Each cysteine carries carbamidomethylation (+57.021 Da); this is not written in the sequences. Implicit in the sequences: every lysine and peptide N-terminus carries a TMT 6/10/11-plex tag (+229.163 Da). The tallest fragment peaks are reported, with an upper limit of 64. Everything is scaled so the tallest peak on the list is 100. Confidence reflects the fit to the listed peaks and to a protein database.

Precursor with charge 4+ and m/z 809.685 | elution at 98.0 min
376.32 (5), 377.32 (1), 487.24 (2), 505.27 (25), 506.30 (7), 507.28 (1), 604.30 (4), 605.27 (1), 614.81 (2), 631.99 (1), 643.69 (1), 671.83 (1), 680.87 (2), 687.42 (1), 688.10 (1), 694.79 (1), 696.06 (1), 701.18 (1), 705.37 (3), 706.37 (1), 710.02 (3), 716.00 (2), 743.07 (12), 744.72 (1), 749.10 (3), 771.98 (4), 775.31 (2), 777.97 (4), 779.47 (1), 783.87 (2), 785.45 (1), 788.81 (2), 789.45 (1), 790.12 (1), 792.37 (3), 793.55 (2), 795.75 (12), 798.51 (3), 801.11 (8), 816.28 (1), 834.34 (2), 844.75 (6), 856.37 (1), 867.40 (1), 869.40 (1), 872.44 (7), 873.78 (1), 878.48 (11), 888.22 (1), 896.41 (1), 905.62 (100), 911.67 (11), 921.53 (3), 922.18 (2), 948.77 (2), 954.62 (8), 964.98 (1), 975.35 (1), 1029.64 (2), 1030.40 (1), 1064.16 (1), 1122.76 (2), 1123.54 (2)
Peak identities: {"y6": 905.62, "y2": 505.27, "b13(2+)": 872.44, "y1": 376.32, "y3": 604.30, "b14(2+)": 921.53, "b12(2+)": 798.51, "y4": 705.37, "b18(2+)": 1122.76, "y3+i": 605.27, "y4+i": 706.37, "y1+i": 377.32}
Call: AYLSLHPQVLDEFVSESVSAETVEK, very high, 99%
Molecular formula: C140[13C]8H233N31[15N]2O47 | Explained intensity: 52% | Cleavages seen: 9 of 24 | Neutral mass: 3234.711 Da | Stretches of unproven order: A1-E12, S15-V18, A20-E21

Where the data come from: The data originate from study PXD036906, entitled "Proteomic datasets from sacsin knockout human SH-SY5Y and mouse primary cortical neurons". The biological source of the sample is Mus musculus. The peptides come from proteins digested with trypsin. The technique used to fragment the peptides was CID. Fragment m/z values are accurate only to about 0.5.